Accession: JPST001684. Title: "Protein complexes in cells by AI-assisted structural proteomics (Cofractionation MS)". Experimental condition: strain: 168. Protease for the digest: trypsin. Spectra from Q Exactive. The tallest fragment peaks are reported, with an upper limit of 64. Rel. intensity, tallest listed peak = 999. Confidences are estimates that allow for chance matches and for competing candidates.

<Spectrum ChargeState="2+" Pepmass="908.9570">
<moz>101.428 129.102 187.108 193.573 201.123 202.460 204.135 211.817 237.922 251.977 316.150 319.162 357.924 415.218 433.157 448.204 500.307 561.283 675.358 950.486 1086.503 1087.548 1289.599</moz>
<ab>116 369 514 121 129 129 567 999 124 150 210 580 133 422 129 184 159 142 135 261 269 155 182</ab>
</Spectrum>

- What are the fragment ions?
  129.102 (y1-H2O) | 187.108 (b2) | 201.123 (int. SI) | 204.135 (y2) | 316.150 (int. SID) | 319.162 (y3) | 415.218 (b4) | 448.204 (y4) | 561.283 (y5) | 950.486 (y8) | 1087.548 (y9) | 1289.599 (y11)

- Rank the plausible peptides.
  VSIDISDHFNKLEDGK (prob. 99%)

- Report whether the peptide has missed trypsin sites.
  The peptide has 1, after K11.

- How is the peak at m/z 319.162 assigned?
  m/z 319.162 corresponds to y3, i.e. the last 3 residues (DGK), charge 1+.

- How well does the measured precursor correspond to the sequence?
  By calculation the m/z is 908.9574, which means an error of -0.5 ppm.

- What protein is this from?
  2-oxoglutarate dehydrogenase E1 component (odhA, P23129), residues 832 to 847.